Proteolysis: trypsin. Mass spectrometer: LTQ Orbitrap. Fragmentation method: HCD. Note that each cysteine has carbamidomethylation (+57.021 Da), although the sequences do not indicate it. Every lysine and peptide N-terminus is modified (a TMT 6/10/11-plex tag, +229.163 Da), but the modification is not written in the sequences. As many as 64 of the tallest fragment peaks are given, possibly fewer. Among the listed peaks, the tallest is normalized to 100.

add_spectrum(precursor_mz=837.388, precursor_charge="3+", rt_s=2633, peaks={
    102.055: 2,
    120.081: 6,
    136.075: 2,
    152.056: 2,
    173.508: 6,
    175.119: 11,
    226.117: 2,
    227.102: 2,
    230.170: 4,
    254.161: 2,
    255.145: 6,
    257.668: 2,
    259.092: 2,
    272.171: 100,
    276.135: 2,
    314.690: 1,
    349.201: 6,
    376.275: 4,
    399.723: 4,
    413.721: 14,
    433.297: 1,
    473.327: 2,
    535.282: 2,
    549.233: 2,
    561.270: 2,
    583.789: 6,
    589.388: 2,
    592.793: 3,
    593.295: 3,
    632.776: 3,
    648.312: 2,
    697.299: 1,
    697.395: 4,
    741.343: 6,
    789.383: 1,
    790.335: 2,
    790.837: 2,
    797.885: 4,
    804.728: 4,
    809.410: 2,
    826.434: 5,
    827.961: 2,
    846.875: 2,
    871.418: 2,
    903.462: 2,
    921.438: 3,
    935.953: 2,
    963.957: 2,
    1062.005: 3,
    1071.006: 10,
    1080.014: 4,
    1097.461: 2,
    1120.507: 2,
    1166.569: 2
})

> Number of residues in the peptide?
The peptide has 20 residues.

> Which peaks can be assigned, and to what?
175.119  y1 +R
272.171  y2 +P
257.668  b3++ +GAR
314.690  b4++ +N
632.776  b9++
697.299  b10++ +E
790.335  b12++ +GE
846.875  b13++ +L
254.161  y2-H2O
255.145  y2-NH3
697.395  b5-H3PO4
349.201  b5-H3PO4++
826.434  b6-H3PO4
413.721  b6-H3PO4++
1166.569  b9-H3PO4
583.789  b9-H3PO4++
648.312  b10-H3PO4++
741.343  b12-H3PO4++
797.885  b13-H3PO4++
871.418  b14-H3PO4++
963.957  b16-H3PO4++
1071.006  b18-H3PO4++
804.728  precursor-H3PO4+++
226.117  int(PQ)
227.102  int(EP)
276.135  int(FQ)
102.055  imm. E
120.081  imm. F
230.170  tag ion
790.837  b12++ isotope

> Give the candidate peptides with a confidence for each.
GARNS[Phospho]EPQDEGELFQGVDPR
Reliability: 0.99

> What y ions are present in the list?
y1 and y2.